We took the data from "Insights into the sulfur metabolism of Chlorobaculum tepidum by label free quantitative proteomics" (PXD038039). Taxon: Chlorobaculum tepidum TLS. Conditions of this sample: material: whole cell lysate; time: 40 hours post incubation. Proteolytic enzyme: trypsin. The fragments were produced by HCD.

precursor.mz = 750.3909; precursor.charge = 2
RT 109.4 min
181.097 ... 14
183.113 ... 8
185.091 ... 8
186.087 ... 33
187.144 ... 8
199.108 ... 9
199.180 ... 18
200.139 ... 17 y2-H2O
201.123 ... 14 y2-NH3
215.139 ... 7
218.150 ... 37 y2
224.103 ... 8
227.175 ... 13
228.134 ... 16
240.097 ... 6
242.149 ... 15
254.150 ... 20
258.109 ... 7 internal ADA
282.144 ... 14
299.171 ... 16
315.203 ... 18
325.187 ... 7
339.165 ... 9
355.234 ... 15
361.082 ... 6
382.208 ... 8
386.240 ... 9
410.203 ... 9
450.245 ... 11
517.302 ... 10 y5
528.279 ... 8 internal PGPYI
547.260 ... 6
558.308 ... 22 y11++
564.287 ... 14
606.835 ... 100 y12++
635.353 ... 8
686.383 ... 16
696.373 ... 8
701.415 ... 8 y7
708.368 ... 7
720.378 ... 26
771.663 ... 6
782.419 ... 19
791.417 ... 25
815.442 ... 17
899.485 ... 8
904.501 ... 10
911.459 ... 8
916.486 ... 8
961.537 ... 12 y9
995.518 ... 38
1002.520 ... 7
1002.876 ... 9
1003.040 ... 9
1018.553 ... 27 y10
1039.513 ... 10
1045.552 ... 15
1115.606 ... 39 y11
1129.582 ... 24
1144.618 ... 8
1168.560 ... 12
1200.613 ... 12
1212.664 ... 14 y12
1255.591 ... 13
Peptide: EGTPPGPYIALADAK
Confidence: 99%
Mods: none
Molecular formula: C68H106N16O22
Theoretical neutral mass: 1498.7668 Da
Precursor mass error: +0.3 ppm
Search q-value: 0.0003
Source protein: Large-conductance mechanosensitive channel (mscL, Q8KD14)
Observed mass: 1498.767 Da
Order not shown by the fragments: E1-T3, P7-Y8, I9-A10, L11-D13, A14-K15
Further peaks fit a co-eluting peptide: LLQVQTPQGFAPAK, charge 2, m/z 749.42; its peaks: b2 at 227.175; y3 at 315.203; b3 at 355.234; y4 at 386.240; y8 at 815.442; y9 at 916.486